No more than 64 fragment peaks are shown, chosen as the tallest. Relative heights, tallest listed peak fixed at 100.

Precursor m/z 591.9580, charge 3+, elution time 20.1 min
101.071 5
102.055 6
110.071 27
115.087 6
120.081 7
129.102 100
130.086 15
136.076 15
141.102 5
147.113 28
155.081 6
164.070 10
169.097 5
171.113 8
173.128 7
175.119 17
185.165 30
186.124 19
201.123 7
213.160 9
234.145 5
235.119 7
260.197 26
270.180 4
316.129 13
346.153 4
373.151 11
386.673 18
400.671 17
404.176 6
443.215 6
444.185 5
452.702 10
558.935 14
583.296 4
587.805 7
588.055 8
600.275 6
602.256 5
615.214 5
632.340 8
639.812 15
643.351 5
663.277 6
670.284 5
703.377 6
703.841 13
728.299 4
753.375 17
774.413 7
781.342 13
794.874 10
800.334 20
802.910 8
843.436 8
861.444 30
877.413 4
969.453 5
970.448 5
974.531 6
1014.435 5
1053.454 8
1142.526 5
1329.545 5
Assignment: GKC(+57.02)TTDHISAAGPW(+31.99)LK
How sure: 85%
Modified residues: carbamidomethylation on C3 and dioxidation on W14
Calculated monoisotopic mass: 1772.8516 Da
Error: +0.3 ppm
Protein match: Aconitate hydratase, mitochondrial (ACO2, Q99798)
Protein positions: 590-605
Organism: Homo sapiens
Precursor neutral mass: 1772.852 Da
Stretches of unproven order: G1-K2, T4-D6, P13-W14
Identified fragments: H immonium (110.071); y1-H2O (129.102); y1-NH3 (130.086); y1 (147.113); b2-NH3 (169.097); b2 (186.124); y2 (260.197); b3 (346.153); int GPW(+31.99) (373.151); b7^2 (400.671); int AGPW(+31.99) (444.185); b12^2 (600.275); y5 (632.340); b6 (663.277); y6 (703.377); y7 (774.413); y14^2 (794.874); b7 (800.334); y8-H2O (843.436); y8 (861.444); y9 (974.531); b11 (1142.526)

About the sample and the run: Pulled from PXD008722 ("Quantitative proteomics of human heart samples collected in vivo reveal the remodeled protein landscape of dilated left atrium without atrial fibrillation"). The material is from Homo sapiens. Recorded for this sample: material: right atrium biopsy; clinical group: mitral valve regurgitation; fraction: 11. Proteolytic enzyme: trypsin. Fragment spectra were generated by HCD and measured on Q Exactive.